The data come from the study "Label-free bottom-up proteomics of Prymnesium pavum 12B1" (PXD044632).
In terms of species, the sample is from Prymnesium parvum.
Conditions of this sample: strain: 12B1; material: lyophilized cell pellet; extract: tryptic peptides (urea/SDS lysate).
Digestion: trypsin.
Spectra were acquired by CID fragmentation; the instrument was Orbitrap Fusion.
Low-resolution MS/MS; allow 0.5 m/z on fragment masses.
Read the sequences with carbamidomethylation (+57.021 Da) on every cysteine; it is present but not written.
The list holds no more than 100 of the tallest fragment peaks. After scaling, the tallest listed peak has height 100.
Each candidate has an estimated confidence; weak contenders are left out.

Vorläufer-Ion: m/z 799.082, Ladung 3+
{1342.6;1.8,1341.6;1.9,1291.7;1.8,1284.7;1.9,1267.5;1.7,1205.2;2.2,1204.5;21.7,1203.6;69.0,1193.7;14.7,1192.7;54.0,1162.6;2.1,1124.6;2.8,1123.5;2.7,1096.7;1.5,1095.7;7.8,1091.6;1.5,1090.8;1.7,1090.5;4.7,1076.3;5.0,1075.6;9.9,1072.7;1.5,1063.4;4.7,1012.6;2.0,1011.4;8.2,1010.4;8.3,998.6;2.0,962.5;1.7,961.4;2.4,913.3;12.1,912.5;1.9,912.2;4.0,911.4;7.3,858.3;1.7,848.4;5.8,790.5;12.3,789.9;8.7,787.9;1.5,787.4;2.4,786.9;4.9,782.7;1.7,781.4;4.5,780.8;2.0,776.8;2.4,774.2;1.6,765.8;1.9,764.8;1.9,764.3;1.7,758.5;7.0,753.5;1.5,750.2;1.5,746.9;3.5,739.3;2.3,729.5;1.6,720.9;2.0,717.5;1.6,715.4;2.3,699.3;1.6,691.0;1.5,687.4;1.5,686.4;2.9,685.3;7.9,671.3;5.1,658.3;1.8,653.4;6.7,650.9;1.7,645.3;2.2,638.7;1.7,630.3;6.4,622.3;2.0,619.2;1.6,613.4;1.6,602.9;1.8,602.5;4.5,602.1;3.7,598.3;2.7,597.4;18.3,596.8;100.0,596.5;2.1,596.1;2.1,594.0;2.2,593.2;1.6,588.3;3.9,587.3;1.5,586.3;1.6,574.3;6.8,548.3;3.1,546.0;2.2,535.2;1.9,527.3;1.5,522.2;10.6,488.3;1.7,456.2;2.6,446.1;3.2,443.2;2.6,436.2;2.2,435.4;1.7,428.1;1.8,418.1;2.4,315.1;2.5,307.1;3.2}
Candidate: MDAGAKPGQSFIPPPNINAGATLK
Certainty: highly likely, 90%
Mods: none
Calculated mass: 2394.2366 Da
Matched intensity: 52%
Bond coverage: 7 of 23
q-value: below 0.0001
Protein's organism: Prymnesium parvum
Peak labels: 998.6: y10, 1095.7: y11, 548.3: y11 2+, 1192.7: y12, 596.8: y12 2+, 911.4: y18 2+, 446.1: b5, 574.3: b6, 671.3: b7, 1090.5: b11, 1203.6: b12, 602.5: b12 2+, 1096.7: y11 M+1, 1193.7: y12 M+1, 1204.5: b12 M+1